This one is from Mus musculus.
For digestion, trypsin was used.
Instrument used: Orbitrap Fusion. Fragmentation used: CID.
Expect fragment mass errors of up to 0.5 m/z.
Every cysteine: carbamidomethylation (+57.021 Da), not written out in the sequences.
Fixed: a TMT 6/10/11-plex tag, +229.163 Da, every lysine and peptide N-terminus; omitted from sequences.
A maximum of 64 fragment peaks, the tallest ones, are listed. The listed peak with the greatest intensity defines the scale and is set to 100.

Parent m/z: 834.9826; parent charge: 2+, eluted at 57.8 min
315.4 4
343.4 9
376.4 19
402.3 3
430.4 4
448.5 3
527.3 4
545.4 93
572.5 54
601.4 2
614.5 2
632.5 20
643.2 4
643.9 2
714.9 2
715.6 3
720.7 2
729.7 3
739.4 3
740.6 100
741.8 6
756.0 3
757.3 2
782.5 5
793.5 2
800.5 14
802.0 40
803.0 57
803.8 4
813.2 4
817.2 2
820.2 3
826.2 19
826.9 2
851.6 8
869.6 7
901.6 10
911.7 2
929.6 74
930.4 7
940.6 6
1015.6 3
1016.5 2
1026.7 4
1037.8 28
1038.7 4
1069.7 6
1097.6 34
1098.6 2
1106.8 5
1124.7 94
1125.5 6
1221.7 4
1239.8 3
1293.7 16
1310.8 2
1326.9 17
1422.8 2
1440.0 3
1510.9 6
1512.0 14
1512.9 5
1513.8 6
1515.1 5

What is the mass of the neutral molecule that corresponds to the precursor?
It is 1667.951 Da, since (m/z − 1.00728) × 2 gives that value.

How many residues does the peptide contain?
12 amino acid residues.

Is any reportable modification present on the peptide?
Negative.

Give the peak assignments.
315.4 a1+, 343.4 b1+, 376.4 y1+, 430.4 b2+, 527.3 b3-H2O+, 545.4 b3+, 572.5 y3+, 614.5 b4-H2O+, 632.5 b4+, 740.6 y5+, 741.8 y5+ 13C, 782.5 b6-H2O+, 800.5 b6+, 826.2 p-H2O++, 851.6 y6-H2O+, 869.6 y6+, 901.6 a7+, 929.6 b7+, 930.4 b7+ 13C, 940.6 y7+, 1026.7 b8+, 1037.8 y8+, 1038.7 y8+ 13C, 1069.7 a9+, 1097.6 b9+, 1098.6 b9+ 13C, 1106.8 y9-H2O+, 1124.7 y9+, 1125.5 y9+ 13C, 1221.7 y10-H2O+, 1239.8 y10+, 1293.7 b11+, 1326.9 y11+

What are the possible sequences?
LSDSPAEPAPVK
Conf.: confident, 99%

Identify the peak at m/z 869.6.
At m/z 869.6 the ion is y6+, which denotes the last 6 residues (EPAPVK), charge 1+.

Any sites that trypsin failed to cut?
Zero missed sites.

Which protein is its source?
Synaptopodin 2-like protein (Synpo2l, Q8BWB1), residues 174 to 185.